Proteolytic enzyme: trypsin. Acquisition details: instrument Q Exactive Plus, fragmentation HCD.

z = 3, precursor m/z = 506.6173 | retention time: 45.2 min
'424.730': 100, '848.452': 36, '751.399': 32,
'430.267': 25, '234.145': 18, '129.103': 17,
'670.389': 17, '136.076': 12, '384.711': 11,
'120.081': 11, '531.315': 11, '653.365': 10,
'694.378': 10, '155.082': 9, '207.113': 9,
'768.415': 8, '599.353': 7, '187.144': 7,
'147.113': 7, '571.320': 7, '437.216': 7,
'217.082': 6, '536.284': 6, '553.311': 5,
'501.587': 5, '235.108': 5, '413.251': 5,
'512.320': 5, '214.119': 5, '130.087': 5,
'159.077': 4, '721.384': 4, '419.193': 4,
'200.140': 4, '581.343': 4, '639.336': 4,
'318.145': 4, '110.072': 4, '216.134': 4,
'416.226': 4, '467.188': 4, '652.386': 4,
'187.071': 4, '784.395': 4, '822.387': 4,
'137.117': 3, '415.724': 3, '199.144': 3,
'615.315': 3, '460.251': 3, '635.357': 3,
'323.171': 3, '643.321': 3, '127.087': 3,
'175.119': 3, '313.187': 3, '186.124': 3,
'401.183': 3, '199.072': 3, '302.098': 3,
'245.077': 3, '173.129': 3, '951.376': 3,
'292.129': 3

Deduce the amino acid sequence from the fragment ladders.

The neutral mass calculated from the precursor m/z 506.6173 and charge 3+ is 1516.830 Da.

y series, read from the C-terminus, starting from water plus a proton (19.018):
y1 147.113: +128.095 = K
y2 234.145: +87.032 = S
y4 430.267: +196.122 = perhaps P + V (order unknown)
y5 531.315: +101.048 = T
y6 694.378: +163.063 = Y
y7 751.399: +57.021 = G
y8 848.452: +97.053 = P
From: last y ion; to: whole peptide (MH+); difference: 669.39 = unidentified residues

b series, reading in from the N-terminus, initial value a proton (1.007):
b2 200.140: +199.133 = perhaps A + K (order unknown)
b4 413.251: +213.111 = perhaps G + R, or N + V (order unknown)
b5 512.320: +99.069 = V
b6 599.353: +87.033 = S
b7 670.389: +71.036 = A

Reading, N- to C-terminus: [199.133 Da][213.111 Da]VSAPGYT[196.122 Da]SK (unresolved stretches are given as masses).

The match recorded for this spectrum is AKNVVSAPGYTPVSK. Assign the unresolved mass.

Gap 199.133 -> AK (199.132)
Gap 213.111 -> NV (213.111)
Gap 196.122 -> PV (196.121)
The whole peptide comes to 1516.825 Da, against 1516.830 measured.

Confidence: 0.99
Assigned peaks: 127.087: int(PG-CO), 129.103: y1-H2O, 130.087: y1-NH3, 136.076: Imm-Y, 147.113: y1, 155.082: int(PG), 159.077: int(SA), 186.124: int(NV-CO), 199.144: int(VV), 200.140: b2, 214.119: int(NV), 216.134: y2-H2O, 234.145: y2, 313.187: int(NVV), 318.145: int(PGY), 413.251: b4, 415.724: y8-H2O^2+, 419.193: int(PGYT), 424.730: y8^2+, 430.267: y4, 460.251: y9^2+, 512.320: b5, 531.315: y5, 581.343: b6-H2O, 599.353: b6, 615.315: int(PGYTPV), 653.365: b7-NH3, 670.389: b7, 694.378: y6, 751.399: y7, 848.452: y8